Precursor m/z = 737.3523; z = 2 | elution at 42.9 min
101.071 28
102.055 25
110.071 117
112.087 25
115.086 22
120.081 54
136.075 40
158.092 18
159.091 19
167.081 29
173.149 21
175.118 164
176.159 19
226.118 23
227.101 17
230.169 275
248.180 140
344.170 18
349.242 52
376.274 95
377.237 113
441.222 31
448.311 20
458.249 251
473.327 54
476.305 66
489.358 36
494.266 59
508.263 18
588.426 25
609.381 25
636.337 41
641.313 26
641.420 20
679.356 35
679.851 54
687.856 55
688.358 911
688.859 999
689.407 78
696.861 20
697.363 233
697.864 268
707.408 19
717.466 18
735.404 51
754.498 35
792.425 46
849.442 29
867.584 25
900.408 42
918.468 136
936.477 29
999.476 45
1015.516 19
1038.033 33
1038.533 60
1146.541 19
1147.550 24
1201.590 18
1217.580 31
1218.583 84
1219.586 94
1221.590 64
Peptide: (tmt)-FVC(cam)VGGS(ph)PWR
Posterior probability: 0.99
Elemental formula: C61[13C]4H98N16[15N]O18PS
Theoretical neutral mass: 1472.6839 Da
Explained intensity: 63%
Cleavages seen: 8 of 9
Protein: Uridine phosphorylase (upp1, A0A8M6YTG2)
Taxon: Danio rerio
Neutral mass: 1472.690 Da
Residues whose order the peaks leave open: P8-W9
Interpreted peaks: imm(R-17) at 112.087, imm(F) at 120.081, y1-17 at 158.092, imm(W) at 159.091, y1 at 175.118, whole tag at 230.169, y2-17 at 344.170, a1 at 349.242, b1 at 377.237, y3-17 at 441.222, a2 at 448.311, y3 at 458.249, b2 at 476.305, b3 at 636.337, y6-98 at 641.313, p-98(2+) at 688.358, p-98(2+) M+1 at 688.859, a4 at 707.408, b4 at 735.404, b5 at 792.425, b6 at 849.442, y8-98 at 900.408, b7-98 at 918.468, y9-98 at 999.476, b8-98 at 1015.516, b9-98 at 1201.590

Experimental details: Species of origin: Danio rerio. Recorded for this sample: material: liver; extract: IMAC phosphopeptide enrichment; tmt mix: wild type and elovl6 knockout livers. The protein sample was treated with trypsin for digestion. Measured on Q Exactive Plus (HCD).